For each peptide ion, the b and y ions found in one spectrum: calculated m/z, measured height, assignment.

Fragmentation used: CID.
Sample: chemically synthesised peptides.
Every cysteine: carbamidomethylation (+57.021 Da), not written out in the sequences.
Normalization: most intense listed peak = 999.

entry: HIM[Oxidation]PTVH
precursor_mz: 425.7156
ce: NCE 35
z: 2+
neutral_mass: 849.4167
m/z;relative abundance;Annotation
156.08;829;y_1
251.15;619;b_2
255.15;80;y_2
298.65;20;b_5++
348.18;130;b_6++
356.19;50;y_3
357.19;140;y_6++
398.19;120;b_3
453.25;230;y_4
596.29;50;b_5
600.28;679;y_5
695.35;999;b_6
713.37;270;y_6
$$$$

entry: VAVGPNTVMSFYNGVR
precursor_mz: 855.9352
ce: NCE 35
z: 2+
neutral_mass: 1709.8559
m/z;relative abundance;Annotation
270.18;10;b_3
327.20;20;b_4
331.21;30;y_3
424.26;10;b_5
445.25;80;y_4
538.30;20;b_6
587.29;10;y_10++
608.32;180;y_5
639.35;60;b_7
692.84;400;y_12++
721.35;659;y_13++
738.41;120;b_8
755.38;160;y_6
770.88;999;y_14++
806.40;80;y_15++
842.42;330;y_7
869.45;40;b_9
956.49;40;b_10
973.46;749;y_8
1072.52;210;y_9
1103.56;50;b_11
1173.57;100;y_10
1266.62;40;b_12
1287.61;30;y_11
1380.66;30;b_13
1384.67;150;y_12
1441.69;110;y_13
1536.75;40;b_15
1540.76;10;y_14
$$$$

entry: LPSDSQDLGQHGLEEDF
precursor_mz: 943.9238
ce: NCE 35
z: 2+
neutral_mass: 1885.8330
m/z;relative abundance;Annotation
281.11;20;y_2
298.18;10;b_3
410.16;30;y_3
413.20;120;b_4
487.71;20;y_8++
500.24;30;b_5
516.23;20;y_9++
539.20;30;y_4
589.78;30;b_11++
618.29;80;b_12++
628.29;60;b_6
630.28;120;y_11++
652.28;20;y_5
674.83;60;b_13++
709.30;60;y_6
737.83;30;y_13++
739.35;270;b_14++
743.32;450;b_7
795.34;130;y_14++
803.87;440;b_15++
838.86;100;y_15++
846.36;330;y_7
856.40;130;b_8
861.38;999;b_16++
887.38;659;y_16++
913.43;50;b_9
1031.44;539;y_9
1041.48;110;b_10
1144.53;470;y_10
1178.54;300;b_11
1235.57;110;b_12
1259.55;190;y_11
1348.65;250;b_13
1387.61;40;y_12
1474.64;170;y_13
1477.69;90;b_14
1589.67;70;y_14
1606.73;10;b_15
1676.70;130;y_15
$$$$

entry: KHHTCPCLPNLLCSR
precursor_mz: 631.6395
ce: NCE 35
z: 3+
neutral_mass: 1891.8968
m/z;relative abundance;Annotation
262.15;30;y_2
266.16;70;b_2
268.14;10;y_4++
324.68;10;y_5++
332.65;30;b_5++
381.18;30;b_6++
403.22;50;b_3
422.18;180;y_3
430.23;440;y_7++
461.19;90;b_7++
486.77;110;y_8++
504.27;120;b_4
517.74;919;b_8++
535.27;270;y_4
566.78;90;y_9++
615.31;400;y_10++
623.28;490;b_10++
648.35;150;y_5
664.30;110;b_5
679.83;170;b_11++
695.33;110;y_11++
736.37;100;b_12++
745.85;60;y_12++
761.35;60;b_6
762.39;120;y_6
814.38;220;y_13++
816.38;60;b_13++
859.45;999;y_7
882.91;130;y_14++
921.38;30;b_7
972.53;40;y_8
1034.47;240;b_8
1132.56;10;y_9
1229.61;20;y_10
$$$$

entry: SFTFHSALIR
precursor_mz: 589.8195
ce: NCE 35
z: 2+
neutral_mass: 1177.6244
m/z;relative abundance;Annotation
175.12;50;y_1
235.11;110;b_2
288.20;70;y_2
336.16;150;b_3
348.71;370;y_6++
401.29;90;y_3
422.25;200;y_7++
446.22;20;b_8++
472.32;839;y_4
483.22;20;b_4
502.76;10;b_9++
546.30;140;y_9++
559.36;929;y_5
620.28;200;b_5
696.42;999;y_6
707.31;100;b_6
778.35;60;b_7
843.48;450;y_7
891.44;90;b_8
944.53;350;y_8
1004.52;150;b_9
$$$$

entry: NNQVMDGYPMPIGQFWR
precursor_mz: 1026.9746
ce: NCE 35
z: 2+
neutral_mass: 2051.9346
m/z;relative abundance;Annotation
357.15;20;b_3
361.20;10;y_2
456.22;50;b_4
508.27;40;y_3
587.26;20;b_5
636.33;20;y_4
676.33;20;y_11++
693.35;210;y_5
702.29;40;b_6
759.31;20;b_7
806.43;10;y_6
848.90;20;y_14++
903.48;440;y_7
912.93;50;y_15++
922.37;220;b_8
969.95;30;y_16++
1034.52;20;y_8
1131.58;999;y_9
1150.47;110;b_10
1294.64;70;y_10
1351.66;160;y_11
1360.60;90;b_12
1466.69;110;y_12
1545.68;40;b_14
1597.73;110;y_13
1692.75;20;b_15
1696.80;50;y_14
1878.83;20;b_16
$$$$

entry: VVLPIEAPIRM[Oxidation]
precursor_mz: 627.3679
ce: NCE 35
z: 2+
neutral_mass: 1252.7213
m/z;relative abundance;Annotation
199.14;60;b_2
312.23;90;b_3
322.15;10;y_2
471.76;999;y_8++
522.36;20;b_5
528.30;619;y_9++
532.29;150;y_4
603.33;90;y_5
651.41;50;b_6
722.44;80;b_7
732.37;120;y_6
845.45;30;y_7
932.58;10;b_9
942.51;599;y_8
1055.59;60;y_9
1088.68;10;b_10
$$$$

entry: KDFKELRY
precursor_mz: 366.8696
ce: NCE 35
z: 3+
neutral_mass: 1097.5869
m/z;relative abundance;Annotation
182.08;91;y_1
226.14;151;y_3++
244.13;121;b_2
260.15;30;b_4++
338.18;91;y_2
354.71;30;y_5++
381.21;61;b_6++
391.20;61;b_3
428.24;999;y_6++
451.27;242;y_3
459.26;151;b_7++
485.75;575;y_7++
519.29;61;b_4
580.31;212;y_4
$$$$

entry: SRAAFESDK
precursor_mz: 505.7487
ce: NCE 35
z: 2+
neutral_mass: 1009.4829
m/z;relative abundance;Annotation
147.11;80;y_1
244.14;110;b_2
262.14;150;y_2
267.15;10;b_5++
313.15;40;y_5++
315.18;40;b_3
331.67;30;b_6++
348.66;10;y_6++
349.17;589;y_3
375.18;20;b_7++
384.18;30;y_7++
386.21;130;b_4
432.70;60;b_8++
462.23;40;y_8++
478.21;140;y_4
533.28;240;b_5
625.28;90;y_5
662.33;999;b_6
696.32;70;y_6
749.36;290;b_7
767.36;250;y_7
864.38;949;b_8
$$$$